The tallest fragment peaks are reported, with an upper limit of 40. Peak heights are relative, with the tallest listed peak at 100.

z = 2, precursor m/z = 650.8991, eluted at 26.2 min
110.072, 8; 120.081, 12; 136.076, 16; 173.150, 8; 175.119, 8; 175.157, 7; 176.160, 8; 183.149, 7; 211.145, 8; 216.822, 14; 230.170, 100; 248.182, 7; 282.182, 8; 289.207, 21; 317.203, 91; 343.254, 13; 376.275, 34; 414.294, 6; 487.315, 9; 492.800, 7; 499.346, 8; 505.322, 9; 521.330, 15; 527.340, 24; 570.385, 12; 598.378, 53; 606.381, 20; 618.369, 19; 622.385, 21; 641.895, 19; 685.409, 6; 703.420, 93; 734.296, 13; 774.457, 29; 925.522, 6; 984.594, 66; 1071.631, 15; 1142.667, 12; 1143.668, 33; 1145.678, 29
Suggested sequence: [+229.1629]-SPLAPTEK[+229.1629] (confidence 98%)
Error: +2.5 ppm
Backbone bonds with an ion: 5 of 7
Species: Rattus norvegicus
Observed mass: 1299.784 Da
Assigned peaks:
m/z 230.170: whole tag
m/z 703.420: y4
m/z 317.203: b1
m/z 984.594: y7
m/z 598.378: b4
m/z 376.275: y1
m/z 774.457: y5
m/z 527.340: b3
m/z 289.207: a1
m/z 641.895: precursor-18^2+
m/z 570.385: a4
m/z 505.322: y2
m/z 211.145: int PL
m/z 282.182: int PLA
m/z 499.346: a3
m/z 492.800: y7^2+
m/z 183.149: int PL-28
m/z 685.409: y4-18
m/z 925.522: b7

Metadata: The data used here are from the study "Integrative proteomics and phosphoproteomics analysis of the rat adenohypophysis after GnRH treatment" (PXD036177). Origin (species): Rattus norvegicus. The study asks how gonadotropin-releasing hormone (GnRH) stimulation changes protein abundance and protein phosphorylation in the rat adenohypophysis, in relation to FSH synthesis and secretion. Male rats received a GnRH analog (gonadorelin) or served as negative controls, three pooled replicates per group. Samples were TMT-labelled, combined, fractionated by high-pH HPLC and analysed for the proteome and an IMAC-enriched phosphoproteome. Sample conditions: material: adenohypophysis; multiplexed conditions: negative control and GnRH (gonadorelin) treated. Digestion: trypsin. Spectra were recorded on Q Exactive HF using HCD fragmentation.